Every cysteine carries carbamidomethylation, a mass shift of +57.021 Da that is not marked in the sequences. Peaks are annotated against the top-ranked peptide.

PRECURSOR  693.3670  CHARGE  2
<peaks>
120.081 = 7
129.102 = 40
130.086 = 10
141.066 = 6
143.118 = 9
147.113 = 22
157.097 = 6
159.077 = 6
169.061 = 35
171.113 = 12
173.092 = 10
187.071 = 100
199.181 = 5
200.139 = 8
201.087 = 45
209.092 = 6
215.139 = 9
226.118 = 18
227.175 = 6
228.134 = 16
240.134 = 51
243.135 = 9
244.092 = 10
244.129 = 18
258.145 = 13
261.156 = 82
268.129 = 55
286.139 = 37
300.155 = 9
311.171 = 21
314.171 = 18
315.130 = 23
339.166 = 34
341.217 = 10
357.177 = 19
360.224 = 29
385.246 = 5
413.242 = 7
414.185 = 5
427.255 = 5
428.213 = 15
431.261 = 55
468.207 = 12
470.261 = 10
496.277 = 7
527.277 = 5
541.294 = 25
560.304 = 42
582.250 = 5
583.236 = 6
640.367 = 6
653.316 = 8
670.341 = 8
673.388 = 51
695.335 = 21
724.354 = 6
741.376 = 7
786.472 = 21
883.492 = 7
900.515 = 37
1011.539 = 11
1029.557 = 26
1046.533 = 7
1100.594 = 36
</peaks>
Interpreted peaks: y1-H2O at 129.102 | y1-NH3 at 130.086 | internal VA-CO at 143.118 | y1 at 147.113 | internal GV at 157.097 | a2 at 159.077 | b2-H2O at 169.061 | internal VA at 171.113 | internal AE-CO at 173.092 | b2 at 187.071 | internal LL-CO at 199.181 | internal NL-CO at 200.139 | internal AE at 201.087 | internal LE-CO at 215.139 | internal LL at 227.175 | internal NL at 228.134 | internal LE at 243.135 | internal EN at 244.092 | y2-NH3 at 244.129 | a3 at 258.145 | y2 at 261.156 | b3-H2O at 268.129 | b3 at 286.139 | internal VAE at 300.155 | internal LEA at 314.171 | internal AEN at 315.130 | b4-H2O at 339.166 | internal NLL at 341.217 | b4 at 357.177 | y3 at 360.224 | internal LEAV at 413.242 | internal LLEA at 427.255 | internal AENL at 428.213 | y4 at 431.261 | b5-H2O at 468.207 | internal ENLL at 470.261 | y5 at 560.304 | b6-H2O at 582.250 | b6-NH3 at 583.236 | y6 at 673.388 | b7-H2O at 695.335 | y7 at 786.472 | y8-NH3 at 883.492 | y8 at 900.515 | y9-H2O at 1011.539 | y9 at 1029.557 | y10 at 1100.594
Peptide: EGVAENLLEAVNK
ID confidence: confident
Modified residues: none
Elemental formula: C59H100N16O22
Precursor error: -0.3 ppm
Backbone bonds with an ion: 11 of 12
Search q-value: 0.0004
Precursor neutral mass: 1384.719 Da
Stretches of unproven order: E1-G2

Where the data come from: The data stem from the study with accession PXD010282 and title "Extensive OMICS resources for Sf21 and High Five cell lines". Species listed for the study: Spodoptera frugiperda and Trichoplusia ni. Sample conditions: strain: Sf21; material: cells; extract: tryptic peptides, high pH reversed-phase prefractionated; method: MaxQuant Andromeda peak list, HCD FTMS. The digestion used trypsin. Charge deconvolution was applied to those fragments whose charge was readable.